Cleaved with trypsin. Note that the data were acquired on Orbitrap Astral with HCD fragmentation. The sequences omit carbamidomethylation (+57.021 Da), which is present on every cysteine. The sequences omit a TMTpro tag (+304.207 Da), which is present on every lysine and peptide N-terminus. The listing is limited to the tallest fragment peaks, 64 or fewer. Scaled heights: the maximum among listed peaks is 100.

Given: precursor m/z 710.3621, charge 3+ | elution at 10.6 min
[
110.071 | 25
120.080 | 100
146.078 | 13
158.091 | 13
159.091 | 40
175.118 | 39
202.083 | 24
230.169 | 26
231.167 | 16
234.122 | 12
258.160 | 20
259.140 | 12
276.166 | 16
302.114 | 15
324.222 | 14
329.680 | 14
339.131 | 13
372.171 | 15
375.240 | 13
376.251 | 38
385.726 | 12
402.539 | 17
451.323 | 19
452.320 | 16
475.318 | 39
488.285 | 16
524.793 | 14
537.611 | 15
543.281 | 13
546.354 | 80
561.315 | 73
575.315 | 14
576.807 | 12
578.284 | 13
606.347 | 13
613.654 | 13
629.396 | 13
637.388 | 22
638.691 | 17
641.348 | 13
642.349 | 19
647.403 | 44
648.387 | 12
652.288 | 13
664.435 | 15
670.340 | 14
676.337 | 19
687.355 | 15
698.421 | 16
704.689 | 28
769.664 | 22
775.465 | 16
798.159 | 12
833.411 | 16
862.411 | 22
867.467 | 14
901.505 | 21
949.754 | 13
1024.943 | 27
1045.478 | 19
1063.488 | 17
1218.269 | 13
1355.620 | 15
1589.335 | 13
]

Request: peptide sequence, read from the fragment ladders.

Precursor neutral mass is 2128.064 Da (m/z 710.3621, charge state 3+).

For the y series, read from the C-terminus and start from water plus a proton (19.018):
y1 175.118: +156.100 = R
y2 276.166: +101.048 = T
y3 375.240: +99.074 = V
y4 561.315: +186.075 = W
y5 676.337: +115.022 = D
y6 862.411: +186.074 = W
y8 1063.488: +201.077 = tentatively N + S, order unknown
Gap between the last y ion and the whole peptide (MH+): 1065.58 = a gap, left open

b-ion series, N-terminus onward, starting at 1.007 (a proton):
b1 376.251: +375.244 = A with the terminal +304.21
b2 475.318: +99.067 = V
b3 546.354: +71.036 = A
b4 647.403: +101.049 = T
b5 775.465: +128.062 = Q

The complement of y 1063.488 lies 291.13 from b 775.465: tentatively Q + Y, order unknown

The steps fix AVATQ[gap 291.13][gap 201.077]WDWVTR, where a mass stands for residues that they leave open.

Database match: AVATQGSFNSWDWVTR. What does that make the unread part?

GSF accounts for the 291.13 gap (calc. 291.122).
NS accounts for the 201.077 gap (calc. 201.075).
Its calculated mass is 2128.066 Da, and the precursor gives 2128.064.

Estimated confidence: very high, 99%
Assignments:
120.08: F immonium
158.09: y1-NH3
159.09: W immonium
175.12: y1
202.08: int. NS
258.16: y2-H2O
259.14: y2-NH3
276.17: y2
302.11: int. WD
375.24: y3
376.25: b1
475.32: b2
546.35: b3
561.32: y4
629.40: b4-H2O
647.40: b4
676.34: y5
704.69: p-NH3+++
775.47: b5
862.41: y6
901.51: b7-H2O
1045.48: y8-H2O
1063.49: y8